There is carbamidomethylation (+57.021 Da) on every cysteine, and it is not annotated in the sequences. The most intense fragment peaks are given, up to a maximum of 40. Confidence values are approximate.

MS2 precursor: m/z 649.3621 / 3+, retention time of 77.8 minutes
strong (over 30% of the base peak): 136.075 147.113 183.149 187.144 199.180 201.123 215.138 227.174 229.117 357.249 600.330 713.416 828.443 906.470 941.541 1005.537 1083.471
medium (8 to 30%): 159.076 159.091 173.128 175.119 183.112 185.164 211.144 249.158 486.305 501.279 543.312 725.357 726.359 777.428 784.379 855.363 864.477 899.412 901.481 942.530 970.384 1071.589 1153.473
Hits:
* KPFIYQEVIDLGGEPIK | 0.99
PTMs: none; Monoisotopic mass: 1945.0561 Da; Precursor error: +4.3 ppm; Share of listed intensity explained: 57%; Backbone bonds with an ion: 10 of 16; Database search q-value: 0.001; Peptide ends: one end was not made by the enzyme
Fragment matches: {"y1": 147.113, "y3": 357.249, "y5": 543.312, "y6": 600.330, "y7": 713.416, "y8": 828.443, "b4": 486.305, "b6": 777.428, "b7": 906.470, "b8": 1005.537, "int PI-28": 183.149, "int EV-28": 201.123, "int PI": 211.144, "int EV": 229.117, "Y immonium": 136.075}

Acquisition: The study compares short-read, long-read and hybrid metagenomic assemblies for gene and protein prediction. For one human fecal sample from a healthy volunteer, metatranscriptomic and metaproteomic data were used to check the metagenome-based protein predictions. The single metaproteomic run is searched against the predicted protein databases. Recorded for this sample: organism: human gut metagenome; material: feces; clinical group: healthy; extract: protein fraction from sequential DNA/RNA/protein extraction, in-gel tryptic digest. Proteolysis was carried out with trypsin. Data acquired on Q Exactive HF.